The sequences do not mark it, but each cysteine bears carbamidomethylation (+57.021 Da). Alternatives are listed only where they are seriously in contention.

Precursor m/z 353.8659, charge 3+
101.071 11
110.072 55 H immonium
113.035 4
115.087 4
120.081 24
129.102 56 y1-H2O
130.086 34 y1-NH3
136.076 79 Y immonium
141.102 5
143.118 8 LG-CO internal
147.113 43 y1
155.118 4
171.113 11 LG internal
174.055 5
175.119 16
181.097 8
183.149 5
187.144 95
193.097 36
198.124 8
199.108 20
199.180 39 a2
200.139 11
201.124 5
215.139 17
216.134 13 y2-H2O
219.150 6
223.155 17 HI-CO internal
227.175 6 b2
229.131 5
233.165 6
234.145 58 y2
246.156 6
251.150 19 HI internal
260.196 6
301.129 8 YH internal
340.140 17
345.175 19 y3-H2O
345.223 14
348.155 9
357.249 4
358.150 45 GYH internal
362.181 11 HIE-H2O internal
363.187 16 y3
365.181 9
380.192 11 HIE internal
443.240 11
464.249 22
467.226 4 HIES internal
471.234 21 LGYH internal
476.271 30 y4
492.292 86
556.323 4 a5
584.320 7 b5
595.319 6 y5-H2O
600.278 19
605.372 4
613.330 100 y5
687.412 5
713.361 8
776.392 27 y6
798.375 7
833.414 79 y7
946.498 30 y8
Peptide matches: {"ILGYHIESK": "near certain"}
Modified residues: none
Calculated mass: 1058.5760 Da
Error: -0.2 ppm
Intensity explained: 62%
Bonds covered: 8 of 8
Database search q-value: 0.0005
From protein: Titin isoform X1 (ttn.2, A0AC58GHF7)
Protein positions: 21071-21079
Order taken from the database: none

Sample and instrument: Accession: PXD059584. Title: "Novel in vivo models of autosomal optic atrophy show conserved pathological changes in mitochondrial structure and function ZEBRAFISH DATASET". The origin of the sample is Danio rerio. The study tests how loss of Opa1, the gene behind autosomal optic atrophy, affects mitochondrial proteins in vivo, using zebrafish opa1 crispant larvae. Heads of opa1 crispant and buffer-injected control larvae at about 123 hours post fertilisation were compared by label-free proteomics. Experimental condition: material: larval heads. Enzyme used for proteolysis: trypsin. MS/MS acquired on Q Exactive. Note that fragments of known charge are reported as if singly charged.